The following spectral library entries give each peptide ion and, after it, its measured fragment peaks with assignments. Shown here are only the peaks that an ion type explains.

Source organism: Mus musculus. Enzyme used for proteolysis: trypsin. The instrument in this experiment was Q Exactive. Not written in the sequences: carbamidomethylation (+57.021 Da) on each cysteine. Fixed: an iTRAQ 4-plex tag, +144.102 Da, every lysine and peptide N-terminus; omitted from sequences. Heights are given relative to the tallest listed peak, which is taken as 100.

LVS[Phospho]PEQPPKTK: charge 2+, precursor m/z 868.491
145.109 26 cleaved tag
227.103 2 internal-PE
230.198 10 a1
258.192 22 b1
291.215 10 y1
355.161 3 internal-PEQ
357.263 4 b2
392.263 11 y2
426.284 54 b3-H3PO4
429.786 3 y5²⁺
467.311 7 internal-PPK
485.300 2 y6-NH3²⁺
652.381 13 b5-H3PO4
664.460 8 y3
761.514 33 y4
780.438 25 b6-H3PO4
819.500 25 prec-H3PO4²⁺
840.556 4 y5-H2O
858.565 100 y5
968.607 7 y6-H2O
969.599 13 y6-NH3
1115.671 3 y7
1212.714 11 y8
1380.801 8 y10-H3PO4
ID confidence: near certain, 99%

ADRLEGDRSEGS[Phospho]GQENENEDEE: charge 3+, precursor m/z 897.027
102.055 100 immonium E
130.050 44 y1-H2O
148.061 66 y1
259.093 70 y2-H2O
331.174 8 b2
359.119 14 internal-NED
451.230 17 b7²⁺
487.276 9 b3
637.315 18 b10²⁺
700.338 32 b12-H3PO4²⁺
728.849 16 b13-H3PO4²⁺
729.402 23 b5
792.877 35 b14-H3PO4²⁺
793.378 40 b14-H3PO4²⁺ iso1
857.399 41 b15-H3PO4²⁺
901.450 49 b7
914.420 47 b16-H3PO4²⁺
978.946 32 b17-H3PO4²⁺
1035.958 14 b18-H3PO4²⁺
1157.991 16 b20-H3PO4²⁺
ID confidence: very likely, 95%

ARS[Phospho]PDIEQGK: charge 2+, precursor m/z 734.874
112.087 4 immonium R-NH3
145.109 13 cleaved tag
188.151 2 a1
291.215 15 y1
330.225 13 y2-H2O
344.251 2 a2
348.237 35 y2
372.248 15 b2
441.269 25 b3-H3PO4
458.284 5 y3-H2O
459.268 14 y3-NH3
476.296 13 y3
578.311 2 y9-H3PO4²⁺
587.330 9 y4-H2O
605.338 8 y4
653.351 14 b5-H3PO4
685.885 100 prec-H3PO4²⁺
700.410 2 y5-H2O
718.424 21 y5
751.326 5 b5
895.475 6 b7-H3PO4
912.490 6 y7-H2O
930.501 20 y7
999.523 5 y8-H3PO4
ID confidence: near certain, 99%